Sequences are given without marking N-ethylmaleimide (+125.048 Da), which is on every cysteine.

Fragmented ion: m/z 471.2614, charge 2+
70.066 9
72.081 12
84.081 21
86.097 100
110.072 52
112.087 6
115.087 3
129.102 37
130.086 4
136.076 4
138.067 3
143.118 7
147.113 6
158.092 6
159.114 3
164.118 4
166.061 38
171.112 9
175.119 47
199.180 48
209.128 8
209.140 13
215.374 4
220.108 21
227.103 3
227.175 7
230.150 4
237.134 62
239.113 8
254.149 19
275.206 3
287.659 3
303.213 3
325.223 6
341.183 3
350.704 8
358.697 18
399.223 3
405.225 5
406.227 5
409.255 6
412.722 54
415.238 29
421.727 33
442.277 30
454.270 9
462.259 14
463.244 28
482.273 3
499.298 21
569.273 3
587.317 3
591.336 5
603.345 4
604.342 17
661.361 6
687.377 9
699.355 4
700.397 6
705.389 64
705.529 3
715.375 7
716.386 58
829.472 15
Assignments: [(72.08, "imm. V"), (86.10, "imm. L/I"), (110.07, "imm. H"), (112.09, "imm. R-17"), (158.09, "y_1-17"), (175.12, "y_1"), (209.14, "a_2"), (237.13, "b_2"), (239.11, "int. HT"), (412.72, "y_7-18^2+"), (421.73, "y_7^2+"), (462.26, "precursor-18^2+"), (587.32, "y_5-17"), (604.34, "y_5"), (687.38, "y_6-18"), (705.39, "y_6")]
Potential peptides: {"VHTNTTIR": 0.98}
PTMs: none | Monoisotopic mass: 940.5090 Da | Matched intensity: 47% | Bonds covered: 4 of 7 | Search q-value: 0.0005 | Species: Rattus norvegicus | Residues the ladder does not order: N4-I7

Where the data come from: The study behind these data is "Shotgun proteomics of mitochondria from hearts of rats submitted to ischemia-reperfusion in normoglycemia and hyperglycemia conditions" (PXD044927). Source organism: Rattus norvegicus. Conditions of this sample: material: cardiac mitochondria; treatment: ex vivo ischemia-reperfusion; medium: hyperglycemic Krebs-Henseleit buffer. Digestion enzyme: trypsin. Run on Q Exactive HF.